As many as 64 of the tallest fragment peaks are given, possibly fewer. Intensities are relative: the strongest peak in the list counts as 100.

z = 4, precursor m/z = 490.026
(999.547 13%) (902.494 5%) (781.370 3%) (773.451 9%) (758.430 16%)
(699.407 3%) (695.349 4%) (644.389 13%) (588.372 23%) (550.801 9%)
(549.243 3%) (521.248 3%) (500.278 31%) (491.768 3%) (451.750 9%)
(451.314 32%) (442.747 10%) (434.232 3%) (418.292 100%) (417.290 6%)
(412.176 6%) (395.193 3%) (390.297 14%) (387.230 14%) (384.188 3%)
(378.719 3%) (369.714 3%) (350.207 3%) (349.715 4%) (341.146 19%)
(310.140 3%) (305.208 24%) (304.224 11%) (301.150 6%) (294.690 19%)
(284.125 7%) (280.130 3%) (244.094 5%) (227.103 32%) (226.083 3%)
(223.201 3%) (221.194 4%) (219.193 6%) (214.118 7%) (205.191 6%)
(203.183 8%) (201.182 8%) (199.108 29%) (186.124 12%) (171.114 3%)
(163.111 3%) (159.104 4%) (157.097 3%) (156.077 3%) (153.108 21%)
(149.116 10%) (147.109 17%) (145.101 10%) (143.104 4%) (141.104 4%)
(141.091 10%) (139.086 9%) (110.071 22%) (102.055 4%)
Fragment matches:
mz,ion
451.314,y1
588.372,y2
294.690,y2++
773.451,y4
387.230,y4++
902.494,y5
451.750,y5++
999.547,y6
500.278,y6++
550.801,y7++
418.292,b1
644.389,b3
758.430,b4
699.407,y3-NH3
350.207,y3-NH3++
378.719,y4-NH3++
442.747,y5-H2O++
491.768,y6-NH3++
390.297,a1
171.114,int(TP-CO)
186.124,int(NV-CO)
199.108,int(TP)
214.118,int(NV)
227.103,int(PE)
341.146,int(PEN)
102.055,imm. E
110.071,imm. H
305.208,whole tag
Proposed sequence: [+304.2054]-LPENVTPEGQHK[+304.2054]
Chance of being right: 0.99
Formula: C72[13C]14H141N23[15N]2O26
Monoisotopic mass: 1956.0890 Da
Backbone bonds with an ion: 9 of 11
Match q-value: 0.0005
From protein: Serpin domain-containing protein (LOC102174926, A0A452DZU0)
Organism: Capra hircus
Cleavage: one end was not made by the enzyme
Stretches of unproven order: P2-E3, G9-Q10

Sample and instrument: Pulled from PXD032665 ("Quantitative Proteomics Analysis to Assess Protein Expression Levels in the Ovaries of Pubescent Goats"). Species: Capra hircus. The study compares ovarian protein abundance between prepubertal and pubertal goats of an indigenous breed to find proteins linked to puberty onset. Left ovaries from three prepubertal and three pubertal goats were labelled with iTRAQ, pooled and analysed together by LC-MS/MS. Recorded for this sample: strain: Anhui white goat; material: ovary; itraq mix: prepubertal and pubertal ovaries. Proteins were proteolysed with trypsin. The instrument used was Q Exactive HF.